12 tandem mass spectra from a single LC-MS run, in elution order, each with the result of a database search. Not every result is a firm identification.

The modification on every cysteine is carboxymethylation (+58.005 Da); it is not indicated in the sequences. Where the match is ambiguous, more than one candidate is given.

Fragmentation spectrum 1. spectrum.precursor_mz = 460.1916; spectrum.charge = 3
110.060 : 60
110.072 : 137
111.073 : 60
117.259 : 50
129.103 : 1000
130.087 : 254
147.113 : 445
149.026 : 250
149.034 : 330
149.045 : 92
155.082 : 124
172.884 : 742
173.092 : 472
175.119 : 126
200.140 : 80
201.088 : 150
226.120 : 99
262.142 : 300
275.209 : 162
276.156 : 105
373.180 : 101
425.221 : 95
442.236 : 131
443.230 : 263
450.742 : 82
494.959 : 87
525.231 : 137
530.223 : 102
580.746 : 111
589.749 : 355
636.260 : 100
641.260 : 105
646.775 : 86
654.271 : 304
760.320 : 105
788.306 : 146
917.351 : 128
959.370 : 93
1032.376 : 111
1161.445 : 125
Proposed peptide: AEEERDEEEDK [0.95]
PTMs: none; Bonds covered: 5 of 10; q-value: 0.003
What each peak is: 129.103 y1-H2O; 173.092 a2; 147.113 y1; 589.749 y9^2; 654.271 y10^2; 262.142 y2; 130.087 y1-NH3; 201.088 b2; 525.231 y8^2; 1161.445 y9-NH3; 580.746 y9-H2O^2; 530.223 int EERD; 373.180 y3-H2O

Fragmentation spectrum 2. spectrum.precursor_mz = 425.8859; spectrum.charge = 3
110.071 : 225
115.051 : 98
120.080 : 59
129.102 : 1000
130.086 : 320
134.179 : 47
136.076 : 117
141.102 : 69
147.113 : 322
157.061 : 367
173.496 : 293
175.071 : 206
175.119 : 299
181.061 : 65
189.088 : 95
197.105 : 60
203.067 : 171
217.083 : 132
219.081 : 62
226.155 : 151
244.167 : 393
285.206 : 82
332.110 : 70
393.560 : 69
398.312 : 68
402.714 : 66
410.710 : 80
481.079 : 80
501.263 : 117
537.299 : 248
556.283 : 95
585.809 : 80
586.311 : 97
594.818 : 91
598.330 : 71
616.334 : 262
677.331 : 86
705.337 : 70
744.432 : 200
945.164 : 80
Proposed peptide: SDSELKDEKPK [0.99]
PTMs: none; Bonds covered: 6 of 10; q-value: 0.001
What each peak is: 129.102 y1-H2O; 244.167 y2; 147.113 y1; 130.086 y1-NH3; 616.334 y5; 537.299 y9^2; 175.071 a2; 744.432 y6; 203.067 b2; 226.155 y2-H2O; 586.311 y10-H2O^2 iso1; 594.818 y10^2; 585.809 y10-H2O^2; 598.330 y5-H2O; 332.110 int DSE

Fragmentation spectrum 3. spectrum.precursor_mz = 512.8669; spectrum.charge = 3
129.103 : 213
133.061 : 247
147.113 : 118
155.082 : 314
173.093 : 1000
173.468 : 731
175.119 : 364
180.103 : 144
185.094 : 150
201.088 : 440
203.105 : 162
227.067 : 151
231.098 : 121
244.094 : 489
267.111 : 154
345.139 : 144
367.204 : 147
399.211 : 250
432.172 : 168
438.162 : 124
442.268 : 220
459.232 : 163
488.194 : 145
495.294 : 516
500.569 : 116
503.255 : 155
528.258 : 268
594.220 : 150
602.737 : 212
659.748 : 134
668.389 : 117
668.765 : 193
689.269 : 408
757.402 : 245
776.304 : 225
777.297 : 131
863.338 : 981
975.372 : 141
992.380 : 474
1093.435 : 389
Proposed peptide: AEDQTESSCESHR [0.99]
PTMs: only the fixed ones; Bonds covered: 9 of 12; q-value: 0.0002
What each peak is: 173.093 a2; 863.338 y7; 244.094 int DQ; 992.380 y8; 201.088 b2; 689.269 y5; 1093.435 y9; 175.119 y1; 528.258 y4; 399.211 y3; 776.304 y6; 602.737 y10-NH3^2; 668.765 y11^2; 432.172 y7^2; 203.105 int TE-CO; 345.139 y5^2; 659.748 y11-H2O^2; 231.098 int TE

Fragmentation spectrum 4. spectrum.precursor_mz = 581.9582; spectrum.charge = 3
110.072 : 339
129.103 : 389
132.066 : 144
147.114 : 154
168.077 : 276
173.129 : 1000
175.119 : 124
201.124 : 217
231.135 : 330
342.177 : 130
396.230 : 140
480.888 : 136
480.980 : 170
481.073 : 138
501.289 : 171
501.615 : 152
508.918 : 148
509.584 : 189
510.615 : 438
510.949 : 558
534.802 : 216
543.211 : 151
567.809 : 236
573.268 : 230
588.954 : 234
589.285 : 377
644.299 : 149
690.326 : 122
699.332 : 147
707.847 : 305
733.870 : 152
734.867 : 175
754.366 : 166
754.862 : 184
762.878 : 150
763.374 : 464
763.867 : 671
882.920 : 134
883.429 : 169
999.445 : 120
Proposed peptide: not identified

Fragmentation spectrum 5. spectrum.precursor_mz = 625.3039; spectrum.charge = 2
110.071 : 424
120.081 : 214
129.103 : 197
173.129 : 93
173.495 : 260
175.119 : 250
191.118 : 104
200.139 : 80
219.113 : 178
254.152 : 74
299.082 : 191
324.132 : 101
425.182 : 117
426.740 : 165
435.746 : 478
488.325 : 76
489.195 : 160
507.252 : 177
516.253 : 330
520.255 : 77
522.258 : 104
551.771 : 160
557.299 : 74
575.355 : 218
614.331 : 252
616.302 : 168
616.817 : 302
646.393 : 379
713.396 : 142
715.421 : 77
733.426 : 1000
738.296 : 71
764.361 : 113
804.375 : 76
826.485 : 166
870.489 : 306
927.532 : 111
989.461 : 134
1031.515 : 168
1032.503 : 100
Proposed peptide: FACHSASLTVR [0.99]
PTMs: only the fixed ones; Bonds covered: 8 of 10; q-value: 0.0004
What each peak is: 733.426 y7; 435.746 y8^2; 110.071 imm H; 646.393 y6; 516.253 y9^2; 870.489 y8; 175.119 y1; 575.355 y5; 120.081 imm F; 299.082 int CH; 219.113 b2; 507.252 y9-H2O^2; 1031.515 y9; 616.302 precursor-H2O^2; 426.740 y8-H2O^2; 551.771 y10^2; 191.118 a2; 715.421 y7-H2O; 488.325 y4

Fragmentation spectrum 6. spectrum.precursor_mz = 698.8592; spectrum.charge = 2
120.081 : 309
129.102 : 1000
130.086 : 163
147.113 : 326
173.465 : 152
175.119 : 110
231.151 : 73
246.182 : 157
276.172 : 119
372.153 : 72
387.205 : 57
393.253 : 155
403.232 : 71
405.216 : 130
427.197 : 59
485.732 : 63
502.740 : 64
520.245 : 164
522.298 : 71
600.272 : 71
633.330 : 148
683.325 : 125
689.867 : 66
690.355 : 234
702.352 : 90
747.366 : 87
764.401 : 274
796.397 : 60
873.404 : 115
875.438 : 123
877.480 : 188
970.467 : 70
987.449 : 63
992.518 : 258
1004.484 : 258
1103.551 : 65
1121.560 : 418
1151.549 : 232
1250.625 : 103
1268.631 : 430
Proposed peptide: KFEDINQEFVK [0.99]
PTMs: none; Bonds covered: 10 of 10; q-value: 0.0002
What each peak is: 129.102 y1-H2O; 1268.631 y10; 1121.560 y9; 147.113 y1; 120.081 imm F; 764.401 y6; 992.518 y8; 1004.484 b8; 690.355 precursor-NH3^2; 1151.549 b9; 877.480 y7; 520.245 b4; 130.086 y1-NH3; 246.182 y2; 393.253 y3; 633.330 b5; 405.216 b3; 875.438 b7; 276.172 b2; 1250.625 b10; 747.366 b6; 372.153 int NQE; 522.298 y4; 689.867 precursor-H2O^2; 1103.551 y9-H2O; 502.740 b8^2; 987.449 b8-NH3; 387.205 b3-H2O

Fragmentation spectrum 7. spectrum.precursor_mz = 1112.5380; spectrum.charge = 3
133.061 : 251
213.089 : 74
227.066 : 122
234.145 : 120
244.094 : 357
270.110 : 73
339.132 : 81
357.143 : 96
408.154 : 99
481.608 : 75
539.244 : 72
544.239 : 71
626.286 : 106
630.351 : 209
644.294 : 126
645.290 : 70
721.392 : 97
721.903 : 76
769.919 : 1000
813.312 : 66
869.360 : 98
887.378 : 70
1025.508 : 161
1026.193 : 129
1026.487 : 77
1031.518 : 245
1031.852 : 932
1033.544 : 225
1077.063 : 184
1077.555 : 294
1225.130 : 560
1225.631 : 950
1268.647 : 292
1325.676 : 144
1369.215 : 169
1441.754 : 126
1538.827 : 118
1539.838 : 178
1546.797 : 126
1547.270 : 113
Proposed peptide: DQPDGSSLSPAQSPSQSQPPAASSLREPGLESK [0.90]
PTMs: none; Bonds covered: 9 of 32; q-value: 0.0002
What each peak is: 769.919 y15^2; 1225.631 y24^2 iso1; 1225.130 y24^2; 244.094 b2; 1077.555 y21^2 iso1; 1268.647 y25^2; 1031.518 y31^3; 1033.544 y20^2; 630.351 y6; 1077.063 y21^2; 1539.838 y15 iso1; 1441.754 y14; 1546.797 y31^2; 227.066 b2-NH3; 234.145 y2; 1538.827 y15; 869.360 b9-H2O; 721.392 y14^2; 357.143 int PDGS; 213.089 int PD; 270.110 int PDG; 887.378 b9

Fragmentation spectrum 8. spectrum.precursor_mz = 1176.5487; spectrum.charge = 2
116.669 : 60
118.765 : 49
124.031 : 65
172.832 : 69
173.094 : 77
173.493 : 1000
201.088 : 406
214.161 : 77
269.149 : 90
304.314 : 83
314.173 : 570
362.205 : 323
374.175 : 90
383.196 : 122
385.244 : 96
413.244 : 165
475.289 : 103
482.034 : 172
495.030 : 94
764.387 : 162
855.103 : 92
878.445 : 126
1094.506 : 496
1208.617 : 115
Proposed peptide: AELVCLNNTEISENSSDLSQK [0.90]
PTMs: only the fixed ones; Bonds covered: 7 of 20; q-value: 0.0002
What each peak is: 314.173 b3; 1094.506 y10; 201.088 b2; 362.205 y3; 413.244 b4; 764.387 y7; 475.289 y4; 385.244 a4; 374.175 int LVC; 173.094 a2

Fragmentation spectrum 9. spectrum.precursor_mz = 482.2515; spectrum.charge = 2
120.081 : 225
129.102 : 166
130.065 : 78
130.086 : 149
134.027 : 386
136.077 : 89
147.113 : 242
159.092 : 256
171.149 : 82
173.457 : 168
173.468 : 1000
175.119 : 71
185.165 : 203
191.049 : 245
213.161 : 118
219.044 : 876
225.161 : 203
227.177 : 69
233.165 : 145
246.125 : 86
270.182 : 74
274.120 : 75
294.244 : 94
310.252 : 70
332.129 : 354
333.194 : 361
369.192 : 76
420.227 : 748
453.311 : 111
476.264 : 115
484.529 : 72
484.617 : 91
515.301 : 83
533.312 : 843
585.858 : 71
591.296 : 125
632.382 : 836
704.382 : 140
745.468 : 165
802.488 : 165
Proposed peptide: CGLVLSWK [0.99]
PTMs: only the fixed ones; Bonds covered: 7 of 7; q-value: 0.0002
What each peak is: 219.044 b2; 533.312 y4; 632.382 y5; 420.227 y3; 134.027 a1; 333.194 y2; 332.129 b3; 159.092 imm W; 191.049 a2; 147.113 y1; 185.165 int LV-CO; 129.102 y1-H2O; 802.488 y7; 745.468 y6; 130.086 y1-NH3; 213.161 int LV; 246.125 int SW-CO; 515.301 y4-H2O; 274.120 int SW; 270.182 int GLV

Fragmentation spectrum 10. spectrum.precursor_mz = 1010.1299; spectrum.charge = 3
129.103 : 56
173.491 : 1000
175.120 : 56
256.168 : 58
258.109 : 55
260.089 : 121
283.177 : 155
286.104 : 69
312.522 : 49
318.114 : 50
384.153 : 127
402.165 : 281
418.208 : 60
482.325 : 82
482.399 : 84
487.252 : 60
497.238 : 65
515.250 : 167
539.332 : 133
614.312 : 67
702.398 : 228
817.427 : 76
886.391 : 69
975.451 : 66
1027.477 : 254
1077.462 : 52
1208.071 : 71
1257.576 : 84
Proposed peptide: SGDAAIVDM[Oxidation]VPGKPM[Oxidation]CVESFSDYPPLGR [0.90]
PTMs: oxidation on M9 and oxidation on M15; Bonds covered: 10 of 27; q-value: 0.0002
What each peak is: 402.165 b5; 1027.477 y18^2; 702.398 y6; 515.250 b6; 283.177 int PGK; 539.332 y5; 384.153 b5-H2O; 260.089 b3; 1257.576 y22^2; 817.427 y7; 886.391 y15^2; 614.312 b7; 975.451 b10; 497.238 b6-H2O; 487.252 a6; 256.168 int AAI; 175.120 y1; 258.109 int DAA

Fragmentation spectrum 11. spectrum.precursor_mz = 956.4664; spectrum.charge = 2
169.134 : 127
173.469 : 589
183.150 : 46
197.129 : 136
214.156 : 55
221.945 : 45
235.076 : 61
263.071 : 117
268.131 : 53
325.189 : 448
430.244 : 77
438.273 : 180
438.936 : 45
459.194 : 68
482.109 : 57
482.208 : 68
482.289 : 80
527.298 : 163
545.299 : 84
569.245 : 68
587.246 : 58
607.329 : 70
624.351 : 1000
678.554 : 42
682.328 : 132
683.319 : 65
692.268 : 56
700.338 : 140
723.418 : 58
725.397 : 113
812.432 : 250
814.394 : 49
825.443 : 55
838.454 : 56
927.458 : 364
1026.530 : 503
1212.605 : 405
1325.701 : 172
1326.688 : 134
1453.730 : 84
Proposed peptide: TCPVQLWVDSTPPPGTR [0.99]
PTMs: only the fixed ones; Bonds covered: 11 of 16; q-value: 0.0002
What each peak is: 624.351 y6; 1026.530 y10; 325.189 int PVQ; 1212.605 y11; 927.458 y9; 812.432 y8; 438.273 int PVQL; 1325.701 y12; 527.298 y5; 700.338 b6; 197.129 int PV; 682.328 b6-H2O; 169.134 int PV-CO; 263.071 b2; 725.397 y7; 430.244 y4; 607.329 y6-NH3; 459.194 b4; 569.245 b5-H2O; 235.076 a2; 825.443 y15^2

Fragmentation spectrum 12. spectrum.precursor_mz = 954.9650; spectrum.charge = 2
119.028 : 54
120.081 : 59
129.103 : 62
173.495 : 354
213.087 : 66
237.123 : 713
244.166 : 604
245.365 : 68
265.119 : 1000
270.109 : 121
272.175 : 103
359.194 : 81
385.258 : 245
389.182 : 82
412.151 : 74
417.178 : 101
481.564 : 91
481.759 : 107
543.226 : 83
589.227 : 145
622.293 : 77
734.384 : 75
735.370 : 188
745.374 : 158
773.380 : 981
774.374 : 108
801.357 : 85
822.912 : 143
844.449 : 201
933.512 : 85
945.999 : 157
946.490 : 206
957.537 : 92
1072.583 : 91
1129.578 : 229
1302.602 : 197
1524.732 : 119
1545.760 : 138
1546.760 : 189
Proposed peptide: TYVPDGFGDIVDALSDPK [0.90]
PTMs: none; Bonds covered: 8 of 17; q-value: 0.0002
What each peak is: 265.119 b2; 773.380 y15^2; 237.123 a2; 244.166 y2; 1129.578 y11; 844.449 y8; 1546.760 y15 iso1; 745.374 y7; 589.227 int PDGFGD; 822.912 y16^2; 1545.760 y15; 270.109 int PDG; 417.178 int PDGF; 957.537 y9; 359.194 y3; 213.087 int PD; 129.103 y1-H2O; 120.081 imm F

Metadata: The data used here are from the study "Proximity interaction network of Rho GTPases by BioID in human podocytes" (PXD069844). Species of origin: Homo sapiens. The digesting enzyme was trypsin. The instrument in this experiment was Orbitrap Fusion.